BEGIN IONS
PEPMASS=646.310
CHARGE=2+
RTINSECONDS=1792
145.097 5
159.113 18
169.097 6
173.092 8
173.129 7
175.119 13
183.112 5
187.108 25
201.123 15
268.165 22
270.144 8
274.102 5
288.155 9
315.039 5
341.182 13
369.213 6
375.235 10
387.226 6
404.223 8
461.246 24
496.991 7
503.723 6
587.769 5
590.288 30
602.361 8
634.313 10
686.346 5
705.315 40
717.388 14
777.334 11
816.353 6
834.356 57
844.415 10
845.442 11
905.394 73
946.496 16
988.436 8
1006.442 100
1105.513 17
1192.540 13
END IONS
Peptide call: VSVTAEDEGTQR
How sure: secure
PTMs: none; Monoisotopic mass: 1290.6052 Da; Precursor neutral mass: 1290.605 Da; Residues whose order the peaks leave open: T10-Q11
Identified fragments:
* 1006.442 = y9
* 905.394 = y8
* 834.356 = y7
* 705.315 = y6
* 590.288 = y5
* 187.108 = b2
* 461.246 = y4
* 268.165 = b3-H2O
* 159.113 = a2
* 1105.513 = y10
* 201.123 = VT internal
* 175.119 = y1
* 1192.540 = y11
* 288.155 = SVT internal
* 988.436 = y9-H2O
* 173.092 = TA internal
* 270.144 = SVT-H2O internal
* 404.223 = y3
* 173.129 = VT-CO internal
* 369.213 = b4-H2O
* 387.226 = b4
* 503.723 = y9^2
* 816.353 = y7-H2O
* 169.097 = b2-H2O
* 587.769 = y11-H2O^2
* 183.112 = VT-H2O internal
* 145.097 = TA-CO internal

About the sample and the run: The biological material was derived from Homo sapiens. The fragmentation method was HCD.